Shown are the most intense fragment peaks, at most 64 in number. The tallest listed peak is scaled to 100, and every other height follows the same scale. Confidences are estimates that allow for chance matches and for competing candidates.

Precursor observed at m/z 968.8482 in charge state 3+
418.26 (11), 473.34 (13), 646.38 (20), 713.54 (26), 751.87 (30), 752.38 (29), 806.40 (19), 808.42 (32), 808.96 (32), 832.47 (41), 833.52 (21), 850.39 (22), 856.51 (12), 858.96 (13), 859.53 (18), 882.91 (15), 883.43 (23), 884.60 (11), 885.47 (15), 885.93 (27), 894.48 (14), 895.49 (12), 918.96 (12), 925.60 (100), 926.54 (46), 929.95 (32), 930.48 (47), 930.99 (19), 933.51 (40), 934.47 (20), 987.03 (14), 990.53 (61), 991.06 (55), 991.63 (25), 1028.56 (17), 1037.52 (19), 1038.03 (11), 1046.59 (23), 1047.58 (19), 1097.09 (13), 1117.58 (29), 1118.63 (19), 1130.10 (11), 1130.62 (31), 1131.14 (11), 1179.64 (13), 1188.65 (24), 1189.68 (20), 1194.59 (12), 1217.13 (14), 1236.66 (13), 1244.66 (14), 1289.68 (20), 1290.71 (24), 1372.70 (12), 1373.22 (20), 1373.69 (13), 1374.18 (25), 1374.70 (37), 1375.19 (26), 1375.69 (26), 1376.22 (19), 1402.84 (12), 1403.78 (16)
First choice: (tmtpro)-LEAGMPLYGHELTAALTPFDAGLGR, very strong
Modified residues: a TMTpro tag on the N-terminus | Elemental formula: C125[13C]7H207N31[15N]2O38S | Calculated mass: 2903.5176 Da | Intensity explained: 36% | Cleavages seen: 12 of 24 | Protein: Aminomethyltransferase (gcvT, A0A291QGS8) | Residues: 236-260
Labelled peaks: 418.26 = b1 | 473.34 = y5 | 751.87 = b11 2+ | 806.40 = b5 | 808.42 = b12 2+ | 832.47 = y8 | 833.52 = y8 iso1 | 858.96 = b13 2+ | 885.47 = b6-H2O or b14-H2O 2+ | 894.48 = b14 2+ | 930.48 = b15 2+ | 933.51 = y9 | 934.47 = y9 iso1 | 987.03 = b16 2+ | 1046.59 = y10 | 1047.58 = y10 iso1 | 1117.58 = y11 | 1118.63 = y11 iso1 | 1179.64 = b8 or y23 2+ | 1188.65 = y12 | 1189.68 = y12 iso1 | 1236.66 = b9 | 1289.68 = y13 | 1373.69 = b10 | 1402.84 = y14

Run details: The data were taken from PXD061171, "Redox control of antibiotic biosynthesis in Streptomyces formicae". Organism: Streptomyces formicae. Sample details: material: whole-cell biomass; medium: SFM agar; time: 5 days growth. Proteolysis: trypsin. The mass spectrometer used was Orbitrap Eclipse, with CID as the fragmentation method. Expect fragment mass errors of up to 0.5 m/z.